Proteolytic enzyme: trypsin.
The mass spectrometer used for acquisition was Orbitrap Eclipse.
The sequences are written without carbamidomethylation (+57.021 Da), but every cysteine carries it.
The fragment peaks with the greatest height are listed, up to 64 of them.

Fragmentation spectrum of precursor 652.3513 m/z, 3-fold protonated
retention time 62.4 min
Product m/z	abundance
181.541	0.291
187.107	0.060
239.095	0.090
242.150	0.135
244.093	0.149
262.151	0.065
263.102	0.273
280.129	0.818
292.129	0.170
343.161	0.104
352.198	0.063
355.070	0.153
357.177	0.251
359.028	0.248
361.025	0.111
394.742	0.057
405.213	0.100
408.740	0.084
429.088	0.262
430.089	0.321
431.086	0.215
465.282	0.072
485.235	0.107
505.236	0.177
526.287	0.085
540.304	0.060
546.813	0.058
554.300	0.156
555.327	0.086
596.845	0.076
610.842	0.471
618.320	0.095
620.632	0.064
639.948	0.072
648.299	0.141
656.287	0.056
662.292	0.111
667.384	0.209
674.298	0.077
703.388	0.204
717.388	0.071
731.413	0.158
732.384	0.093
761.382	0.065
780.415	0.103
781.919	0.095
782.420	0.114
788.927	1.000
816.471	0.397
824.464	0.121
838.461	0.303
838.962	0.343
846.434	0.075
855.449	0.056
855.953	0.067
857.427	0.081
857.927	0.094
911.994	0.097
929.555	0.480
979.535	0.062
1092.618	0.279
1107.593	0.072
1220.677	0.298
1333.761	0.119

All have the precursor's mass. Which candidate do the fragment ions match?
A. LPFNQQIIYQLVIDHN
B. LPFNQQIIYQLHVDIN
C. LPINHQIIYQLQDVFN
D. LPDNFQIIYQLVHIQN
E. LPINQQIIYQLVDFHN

Best fit: C

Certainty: 99%
Fragment annotation: {"y2": 280.129, "b6": 703.388, "b6++": 352.198, "b7": 816.471, "b7++": 408.740, "b8": 929.555, "b8++": 465.282, "b9": 1092.618, "b9++": 546.813, "b10": 1220.677, "b10++": 610.842, "b11": 1333.761, "b11++": 667.384, "b12++": 731.413, "b13++": 788.927, "b14++": 838.461, "b15++": 911.994, "y2-NH3": 263.102, "b13-NH3++": 780.415, "int QI": 242.150, "int QD": 244.093, "int YQ": 292.129, "int QDV": 343.161, "int LQD": 357.177, "int IYQ": 405.213, "int QLQD": 485.235, "b14++ iso1": 838.962}